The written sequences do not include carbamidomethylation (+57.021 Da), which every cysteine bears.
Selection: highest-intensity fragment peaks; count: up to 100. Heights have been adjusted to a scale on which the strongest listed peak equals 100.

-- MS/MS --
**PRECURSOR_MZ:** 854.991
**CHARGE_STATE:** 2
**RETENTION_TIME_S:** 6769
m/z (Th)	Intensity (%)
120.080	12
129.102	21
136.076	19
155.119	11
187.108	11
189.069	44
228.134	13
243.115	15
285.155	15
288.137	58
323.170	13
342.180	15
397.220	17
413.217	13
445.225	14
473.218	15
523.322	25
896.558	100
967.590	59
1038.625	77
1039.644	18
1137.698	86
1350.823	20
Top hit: GMVAGGVVAAPVALAAVGAK, probability 90%
Modified residues: none; Chemical formula: C76H133N21O21S; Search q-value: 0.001; Order not shown by the fragments: G1-M2, P11-K20
Peak identities: 896.558 -> y(10), 967.590 -> y(11), 1038.625 -> y(12), 1137.698 -> y(13), 1350.823 -> y(16), 189.069 -> b(2), 288.137 -> b(3), 473.218 -> b(6), 129.102 -> y(1)-H2O, 445.225 -> a(6), 228.134 -> int(VAG), 285.155 -> int(VAGG), 523.322 -> int(PVALAA)

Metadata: Organism: Caenorhabditis elegans. Sample conditions: material: whole animals, neuronal proteins labelled by TurboID; genotype: pan-neuronal pkc-1(A160E) gain of function; pan-neuronal TurboID; time: young adult; extract: streptavidin-enriched proteins, total peptides. The digesting enzyme was trypsin. Acquisition: HCD on Q Exactive HF.